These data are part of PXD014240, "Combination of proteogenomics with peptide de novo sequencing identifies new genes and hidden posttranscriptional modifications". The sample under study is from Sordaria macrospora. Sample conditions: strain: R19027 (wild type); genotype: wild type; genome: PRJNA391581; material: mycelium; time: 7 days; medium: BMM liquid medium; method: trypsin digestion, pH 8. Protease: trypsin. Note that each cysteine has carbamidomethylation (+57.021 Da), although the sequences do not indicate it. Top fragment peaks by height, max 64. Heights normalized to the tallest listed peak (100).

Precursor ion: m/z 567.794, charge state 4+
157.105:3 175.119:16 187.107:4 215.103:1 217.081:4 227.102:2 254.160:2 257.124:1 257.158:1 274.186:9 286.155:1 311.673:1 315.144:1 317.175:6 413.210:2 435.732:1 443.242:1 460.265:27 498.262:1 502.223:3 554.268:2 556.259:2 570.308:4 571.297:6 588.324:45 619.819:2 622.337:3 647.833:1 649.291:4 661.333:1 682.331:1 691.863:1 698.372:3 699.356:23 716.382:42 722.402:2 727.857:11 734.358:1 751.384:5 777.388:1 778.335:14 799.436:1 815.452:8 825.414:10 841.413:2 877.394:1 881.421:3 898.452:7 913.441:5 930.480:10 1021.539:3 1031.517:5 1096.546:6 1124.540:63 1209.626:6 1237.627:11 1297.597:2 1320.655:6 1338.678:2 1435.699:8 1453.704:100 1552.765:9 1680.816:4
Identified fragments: y1 (175.119) | y2 (274.186) | y3 (460.265) | y4 (588.324) | y5 (716.382) | y6 (815.452) | y7 (930.480) | y8 (1031.517) | y14++ (881.421) | b2 (254.160) | b5 (622.337) | b5++ (311.673) | b6 (751.384) | b7 (898.452) | b8++ (498.262) | b9 (1124.540) | b10 (1237.627) | b10+++ (413.210) | b11 (1338.678) | b12 (1453.704) | b13 (1552.765) | b14 (1680.816) | y2-NH3 (257.158) | y3-NH3 (443.242) | y4-NH3 (571.297) | y4-NH3++ (286.155) | y5-NH3 (699.356) | y7-NH3 (913.441) | b6-NH3 (734.358) | b9-NH3++ (554.268) | b11-H2O (1320.655) | b11-NH3++ (661.333) | b12-H2O (1435.699) | a9 (1096.546) | DV-CO internal (187.107) | DV internal (215.103) | TD internal (217.081) | PE internal (227.102) | QQ internal (257.124) | QW internal (315.144) | PEITD internal (556.259)
Putative IDs:
  RPPRDEFPEITDVQQWVR, probability 0.99
Modifications: none
Chemical formula: C101H154N30O30
Bond coverage: 15 of 17
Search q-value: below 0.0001
From protein: Importin N-terminal domain-containing protein (SMACR_04482, A0A8S9A044)
Measured neutral mass: 2267.147 Da
Another precursor seems to contribute: REDTFEVPGTEFFK [z=3] - b4 (502.223) | b5 (649.291) | b6 (778.335) | y7 (825.414)